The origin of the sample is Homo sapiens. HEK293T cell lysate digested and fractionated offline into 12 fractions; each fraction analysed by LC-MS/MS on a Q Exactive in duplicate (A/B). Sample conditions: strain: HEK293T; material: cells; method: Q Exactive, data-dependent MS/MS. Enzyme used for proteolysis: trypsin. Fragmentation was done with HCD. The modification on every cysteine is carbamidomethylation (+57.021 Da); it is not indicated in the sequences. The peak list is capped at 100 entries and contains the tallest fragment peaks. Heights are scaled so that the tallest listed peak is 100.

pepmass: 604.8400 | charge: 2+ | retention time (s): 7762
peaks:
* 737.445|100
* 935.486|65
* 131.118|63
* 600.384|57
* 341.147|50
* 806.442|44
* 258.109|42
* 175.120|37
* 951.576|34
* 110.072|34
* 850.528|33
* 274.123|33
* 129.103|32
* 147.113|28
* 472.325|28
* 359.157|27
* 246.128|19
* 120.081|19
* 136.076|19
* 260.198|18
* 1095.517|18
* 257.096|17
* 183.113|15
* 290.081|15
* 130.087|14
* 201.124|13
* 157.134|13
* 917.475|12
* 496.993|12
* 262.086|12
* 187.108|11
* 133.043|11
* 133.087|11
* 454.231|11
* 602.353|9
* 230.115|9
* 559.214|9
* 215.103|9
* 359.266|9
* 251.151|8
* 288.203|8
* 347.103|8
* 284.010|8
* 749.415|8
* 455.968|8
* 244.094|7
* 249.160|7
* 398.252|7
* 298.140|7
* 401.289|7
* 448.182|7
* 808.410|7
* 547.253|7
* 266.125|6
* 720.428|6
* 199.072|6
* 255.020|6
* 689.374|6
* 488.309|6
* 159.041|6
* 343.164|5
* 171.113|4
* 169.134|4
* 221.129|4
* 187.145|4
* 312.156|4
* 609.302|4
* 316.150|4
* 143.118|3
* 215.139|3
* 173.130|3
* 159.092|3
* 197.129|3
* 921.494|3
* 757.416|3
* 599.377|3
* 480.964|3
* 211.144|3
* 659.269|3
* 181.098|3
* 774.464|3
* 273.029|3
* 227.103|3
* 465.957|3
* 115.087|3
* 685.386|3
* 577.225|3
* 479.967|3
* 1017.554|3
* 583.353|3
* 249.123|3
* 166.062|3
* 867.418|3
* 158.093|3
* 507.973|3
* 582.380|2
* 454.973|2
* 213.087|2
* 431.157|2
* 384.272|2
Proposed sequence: (+43.01)-DVTLHQALLR
ID confidence: near certain
Other candidates: none
Calculated mass: 1207.6673 Da
Mass error: -1.5 ppm
Residues the ladder does not order: none
Peak annotations: 737.45 is y6 | 600.38 is y5 | 341.15 is b3-H2O | 258.11 is b2 | 175.12 is y1 | 951.58 is y8 | 110.07 is immonium H | 850.53 is y7 | 472.33 is y4 | 359.16 is b3 | 454.23 is b4-H2O | 230.12 is a2 | 288.20 is y2 | 401.29 is y3 | 159.04 is b1 | 609.30 is b5 | 583.35 is y5-NH3 | 158.09 is y1-NH3
Likely also present: LCEGFNEVLK [z=2] - 147.11 is y1 | 260.20 is y2 | 274.12 is b2 | 359.27 is y3 | 488.31 is y4 | 602.35 is y5 | 806.44 is y7 | 935.49 is y8 | 1095.52 is y9